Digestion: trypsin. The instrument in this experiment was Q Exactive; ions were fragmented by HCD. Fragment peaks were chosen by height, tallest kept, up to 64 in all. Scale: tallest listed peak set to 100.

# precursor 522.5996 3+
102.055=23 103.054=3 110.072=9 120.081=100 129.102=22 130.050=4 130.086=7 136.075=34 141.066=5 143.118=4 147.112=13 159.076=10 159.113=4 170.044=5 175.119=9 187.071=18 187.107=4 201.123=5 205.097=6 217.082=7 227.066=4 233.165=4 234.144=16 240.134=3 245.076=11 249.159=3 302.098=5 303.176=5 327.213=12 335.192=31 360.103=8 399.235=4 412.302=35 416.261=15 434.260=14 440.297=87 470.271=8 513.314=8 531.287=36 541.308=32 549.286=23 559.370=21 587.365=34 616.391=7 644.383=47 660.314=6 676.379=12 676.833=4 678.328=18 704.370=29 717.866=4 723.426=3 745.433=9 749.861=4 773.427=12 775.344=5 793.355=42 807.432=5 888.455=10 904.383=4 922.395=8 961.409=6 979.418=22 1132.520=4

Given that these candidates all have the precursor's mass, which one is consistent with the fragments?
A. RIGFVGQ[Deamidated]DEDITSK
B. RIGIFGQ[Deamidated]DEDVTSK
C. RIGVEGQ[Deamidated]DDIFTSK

The answer is RIGIFGQ[Deamidated]DEDVTSK, option B. Matches (b and y ions) = 4 for A, 16 for B and 4 for C.

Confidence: almost certain
Peak annotations:
147.112 y1
234.144 y2
335.192 y3
434.260 y4
549.286 y5
678.328 y6
793.355 y7
922.395 y8
979.418 y9
327.213 b3
440.297 b4
587.365 b5
644.383 b6
773.427 b7
888.455 b8
1132.520 b10
129.102 y1-H2O
130.086 y1-NH3
660.314 y6-H2O
775.344 y7-H2O
904.383 y8-H2O
961.409 y9-H2O
412.302 a4
559.370 a5
616.391 a6
745.433 a7
159.076 int(GQ[Deamidated]-CO)
187.071 int(GQ[Deamidated])
201.123 int(VT)
205.097 int(FG)
217.082 int(Q[Deamidated]D-CO)
245.076 int(Q[Deamidated]D)
302.098 int(GQ[Deamidated]D)
360.103 int(DED)
102.055 imm E
120.081 imm F